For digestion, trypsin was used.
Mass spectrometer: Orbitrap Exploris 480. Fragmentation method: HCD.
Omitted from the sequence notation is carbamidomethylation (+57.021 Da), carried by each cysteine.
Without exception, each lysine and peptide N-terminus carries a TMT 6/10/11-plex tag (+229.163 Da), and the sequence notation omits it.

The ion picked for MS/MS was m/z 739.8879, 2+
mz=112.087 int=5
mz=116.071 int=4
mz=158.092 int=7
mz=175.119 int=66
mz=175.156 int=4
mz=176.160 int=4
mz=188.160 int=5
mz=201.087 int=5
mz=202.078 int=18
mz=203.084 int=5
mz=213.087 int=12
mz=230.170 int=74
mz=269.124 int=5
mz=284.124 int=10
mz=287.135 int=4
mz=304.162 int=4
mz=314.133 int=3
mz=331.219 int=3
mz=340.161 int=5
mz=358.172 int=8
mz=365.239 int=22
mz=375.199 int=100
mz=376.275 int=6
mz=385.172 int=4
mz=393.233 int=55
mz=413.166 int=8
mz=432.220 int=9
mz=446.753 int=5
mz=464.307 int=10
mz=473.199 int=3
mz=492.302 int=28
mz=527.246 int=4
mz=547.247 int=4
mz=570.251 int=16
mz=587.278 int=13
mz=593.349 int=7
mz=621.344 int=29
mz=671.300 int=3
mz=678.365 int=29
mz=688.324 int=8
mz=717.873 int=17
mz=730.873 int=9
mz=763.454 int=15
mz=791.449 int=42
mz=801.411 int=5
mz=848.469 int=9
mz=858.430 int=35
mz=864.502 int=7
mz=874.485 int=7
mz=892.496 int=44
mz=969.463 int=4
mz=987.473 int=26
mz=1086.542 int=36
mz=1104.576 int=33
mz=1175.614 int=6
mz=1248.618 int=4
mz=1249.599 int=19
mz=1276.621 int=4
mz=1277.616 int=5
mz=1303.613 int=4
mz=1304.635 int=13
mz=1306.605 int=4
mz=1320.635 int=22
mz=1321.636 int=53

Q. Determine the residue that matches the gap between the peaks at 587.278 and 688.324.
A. A difference of 101.046 is observed; it matches threonine (T), residue mass 101.048.

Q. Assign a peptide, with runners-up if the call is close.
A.
- YVEGLTPDAER: very strong, 99%

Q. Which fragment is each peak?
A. 112.087 R-NH3 immonium | 158.092 y1-NH3 | 175.119 y1 | 201.087 int(AE) | 213.087 int(PD) | 230.170 cleaved tag | 284.124 int(PDA) | 287.135 y2-NH3 | 304.162 y2 | 314.133 int(TPD) | 358.172 y3-NH3 | 365.239 a1 | 375.199 y3 | 385.172 int(TPDA) | 393.233 b1 | 413.166 int(PDAE) | 464.307 a2 | 473.199 y4-NH3 | 492.302 b2 | 570.251 y5-NH3 | 587.278 y5 | 593.349 a3 | 621.344 b3 | 671.300 y6-NH3 | 678.365 b4 | 688.324 y6 | 763.454 a5 | 791.449 b5 | 801.411 y7 | 858.430 y8 | 864.502 a6 | 874.485 b6-H2O | 892.496 b6 | 969.463 y9-H2O | 987.473 y9 | 1086.542 y10 | 1104.576 b8 | 1175.614 b9

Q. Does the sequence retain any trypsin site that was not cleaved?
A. Zero.

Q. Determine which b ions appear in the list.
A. b1, b2, b3, b4, b5, b6, b8 and b9.

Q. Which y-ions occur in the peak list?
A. y1, y2, y3, y5, y6, y7, y8, y9 and y10.